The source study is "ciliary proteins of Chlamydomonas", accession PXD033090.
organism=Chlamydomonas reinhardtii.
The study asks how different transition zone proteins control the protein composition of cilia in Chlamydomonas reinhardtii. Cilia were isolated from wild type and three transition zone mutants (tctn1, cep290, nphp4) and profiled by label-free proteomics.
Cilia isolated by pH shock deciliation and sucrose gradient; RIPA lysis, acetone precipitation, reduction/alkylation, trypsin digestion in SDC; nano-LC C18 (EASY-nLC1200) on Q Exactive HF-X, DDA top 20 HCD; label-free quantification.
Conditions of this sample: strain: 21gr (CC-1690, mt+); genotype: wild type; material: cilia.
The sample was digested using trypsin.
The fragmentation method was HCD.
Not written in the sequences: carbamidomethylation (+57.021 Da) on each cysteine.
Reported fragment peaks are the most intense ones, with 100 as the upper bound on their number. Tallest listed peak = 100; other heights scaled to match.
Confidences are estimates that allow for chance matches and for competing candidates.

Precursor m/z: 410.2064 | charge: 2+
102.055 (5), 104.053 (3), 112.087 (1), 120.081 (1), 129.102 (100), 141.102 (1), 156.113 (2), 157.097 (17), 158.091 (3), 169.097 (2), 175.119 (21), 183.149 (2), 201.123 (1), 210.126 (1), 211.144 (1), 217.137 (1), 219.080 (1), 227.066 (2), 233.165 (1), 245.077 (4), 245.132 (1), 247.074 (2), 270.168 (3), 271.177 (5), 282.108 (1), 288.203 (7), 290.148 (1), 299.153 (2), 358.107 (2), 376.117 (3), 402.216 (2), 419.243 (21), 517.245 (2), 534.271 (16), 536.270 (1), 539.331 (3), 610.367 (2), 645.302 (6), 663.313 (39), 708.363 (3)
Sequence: GVEDMLR - firm, 99%
Modified residues: none
Monoisotopic mass: 818.3956 Da
Precursor mass error: +3.2 ppm
Explained intensity: 88%
Protein match: Parkin-co-regulated gene product (PACRG, B1B601)
Protein positions: 179-185
Residues the ladder does not order: G1-V2
Fragment ions: {"imm(E)": 102.055, "imm(M)": 104.053, "imm(R-NH3)": 112.087, "a(2)": 129.102, "b(2)": 157.097, "y(1)-NH3": 158.091, "y(1)": 175.119, "internal-ML-CO": 217.137, "internal-DM-CO": 219.080, "internal-ED-H2O": 227.066, "internal-ED": 245.077, "internal-ML": 245.132, "internal-DM": 247.074, "y(2)-NH3": 271.177, "y(2)": 288.203, "internal-EDM-H2O": 358.107, "internal-EDM": 376.117, "y(3)-NH3": 402.216, "y(3)": 419.243, "y(4)-NH3": 517.245, "y(4)": 534.271, "y(5)": 663.313}